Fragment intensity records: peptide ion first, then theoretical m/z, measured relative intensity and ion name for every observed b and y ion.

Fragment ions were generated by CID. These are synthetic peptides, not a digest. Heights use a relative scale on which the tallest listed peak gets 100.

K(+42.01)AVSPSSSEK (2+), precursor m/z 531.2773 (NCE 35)
(820.405,100) y8+;
(721.336,94) y7+;
(341.218,59) b3+;
(634.304,44) y6+;
(242.150,37) b2+;
(428.250,12) b4+;
(891.442,10) y9+;
(915.442,3) b9+;
(363.187,2) y3+;
(410.706,2) y8++;
(450.219,2) y4+;
(525.303,1) b5+;
(537.251,1) y5+;
(612.335,1) b6+;
(699.367,1) b7+

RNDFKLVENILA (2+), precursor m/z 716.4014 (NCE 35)
(671.878,100) b11++;
(615.336,93) b10++;
(658.377,66) y6+;
(873.494,47) b7+;
(581.329,31) y10++;
(533.247,26) b4+;
(386.178,25) b3+;
(774.426,24) b6+;
(1002.537,24) b8+;
(661.342,22) b5+;
(558.793,19) b9++;
(1046.625,16) y9+;
(501.772,11) b8++;
(559.309,9) y5+;
(1116.580,7) b9+;
(387.716,4) b6++;
(437.251,4) b7++;
(771.461,4) y7+;
(899.556,3) y8+;
(1229.664,3) b10+;
(271.151,2) b2+;
(430.266,2) y4+;
(638.351,2) y11++;
(450.282,1) y8++;
(523.816,1) y9++;
(1161.651,1) y10+

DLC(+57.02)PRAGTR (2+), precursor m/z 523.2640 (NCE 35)
(465.751,100) y8++;
(329.193,4) y6++;
(409.208,4) y7++;
(871.409,3) b8+;
(175.119,2) y1+;
(389.149,2) b3+;
(404.225,2) y4+;
(229.118,1) b2+;
(642.303,1) b5+;
(657.379,1) y6+